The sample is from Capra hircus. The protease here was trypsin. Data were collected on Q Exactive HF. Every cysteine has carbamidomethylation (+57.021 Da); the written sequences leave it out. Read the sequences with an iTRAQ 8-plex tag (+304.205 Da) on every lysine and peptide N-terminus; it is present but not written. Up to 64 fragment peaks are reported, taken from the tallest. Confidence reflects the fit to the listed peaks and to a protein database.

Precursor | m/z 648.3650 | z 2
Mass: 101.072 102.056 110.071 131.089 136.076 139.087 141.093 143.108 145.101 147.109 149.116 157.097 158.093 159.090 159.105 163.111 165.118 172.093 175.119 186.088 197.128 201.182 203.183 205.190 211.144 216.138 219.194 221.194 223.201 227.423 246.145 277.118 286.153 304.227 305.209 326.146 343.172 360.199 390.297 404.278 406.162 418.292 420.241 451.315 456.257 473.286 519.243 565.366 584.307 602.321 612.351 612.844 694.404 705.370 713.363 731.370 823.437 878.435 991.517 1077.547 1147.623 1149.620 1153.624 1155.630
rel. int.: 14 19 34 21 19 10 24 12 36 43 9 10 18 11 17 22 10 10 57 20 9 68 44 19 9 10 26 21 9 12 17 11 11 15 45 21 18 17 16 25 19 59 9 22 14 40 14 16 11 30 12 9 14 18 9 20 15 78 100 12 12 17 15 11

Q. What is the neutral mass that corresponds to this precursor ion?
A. Result 1294.715 Da; calc: (m/z − 1.00728) × 2.

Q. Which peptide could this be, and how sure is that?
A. IFEELGQR
Posterior probability: 99%
Competing matches: none

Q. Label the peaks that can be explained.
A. {"175.119": "y1", "360.199": "y3", "473.286": "y4", "602.321": "y5", "731.370": "y6", "878.435": "y7", "418.292": "b1", "565.366": "b2", "694.404": "b3", "823.437": "b4", "158.093": "y1-NH3", "286.153": "y2-NH3", "343.172": "y3-NH3", "456.257": "y4-NH3", "584.307": "y5-H2O", "713.363": "y6-H2O", "390.297": "a1", "406.162": "internal FEE", "519.243": "internal FEEL", "101.072": "immonium Q", "102.056": "immonium E"}